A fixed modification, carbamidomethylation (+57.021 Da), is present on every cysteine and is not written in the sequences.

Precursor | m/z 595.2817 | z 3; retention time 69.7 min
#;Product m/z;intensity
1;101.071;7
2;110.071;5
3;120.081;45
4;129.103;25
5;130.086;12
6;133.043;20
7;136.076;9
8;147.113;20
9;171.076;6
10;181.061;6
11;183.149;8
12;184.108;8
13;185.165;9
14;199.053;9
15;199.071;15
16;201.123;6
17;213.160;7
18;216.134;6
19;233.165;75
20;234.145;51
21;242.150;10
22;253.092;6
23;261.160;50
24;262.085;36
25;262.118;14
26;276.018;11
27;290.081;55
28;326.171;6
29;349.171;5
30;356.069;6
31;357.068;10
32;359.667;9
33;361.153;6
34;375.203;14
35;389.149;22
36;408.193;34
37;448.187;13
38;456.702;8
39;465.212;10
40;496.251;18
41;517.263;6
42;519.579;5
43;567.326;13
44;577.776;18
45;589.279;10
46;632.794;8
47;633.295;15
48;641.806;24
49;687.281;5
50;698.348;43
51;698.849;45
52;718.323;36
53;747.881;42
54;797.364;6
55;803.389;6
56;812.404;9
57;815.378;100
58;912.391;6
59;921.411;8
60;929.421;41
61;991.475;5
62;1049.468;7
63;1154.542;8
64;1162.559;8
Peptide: CEVLQYSAREAQDSK
Certainty: high, 99%
Close rivals: nothing close
Mass error: +1.5 ppm; Explained intensity: 45%; Backbone bonds with an ion: 9 of 14; Stretches of unproven order: S7-Q12
Marked peaks: {"imm(Q)": 101.071, "y(1)-H2O": 129.103, "y(1)-NH3": 130.086, "a(1)": 133.043, "imm(Y)": 136.076, "y(1)": 147.113, "int(VL-CO)": 185.165, "int(VL)": 213.160, "y(2)-H2O": 216.134, "y(2)": 234.145, "int(LQ)": 242.150, "a(2)": 262.085, "b(2)": 290.081, "y(3)": 349.171, "a(3)": 361.153, "b(3)": 389.149, "y(10)(2+)": 577.776, "precursor-H2O(3+)": 589.279, "y(11)-H2O(2+)": 632.794, "y(11)-NH3(2+)": 633.295, "y(11)(2+)": 641.806, "y(12)(2+)": 698.348, "y(12)(2+) iso1": 698.849, "y(13)(2+)": 747.881, "y(14)(2+)": 812.404, "y(9)": 991.475, "y(10)": 1154.542}
Probably mixed in: LFNPPEESEK [z=2] - b(2) 261.160, b(3) 375.203, y(6) 718.323, y(7) 815.378, y(8) 929.421

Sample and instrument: The sample material stems from Homo sapiens. Experimental condition: material: colorectal tissue, microdissected cells (FFPE); clinical group: adenoma. Cleaved with trypsin. Spectra were acquired by HCD fragmentation.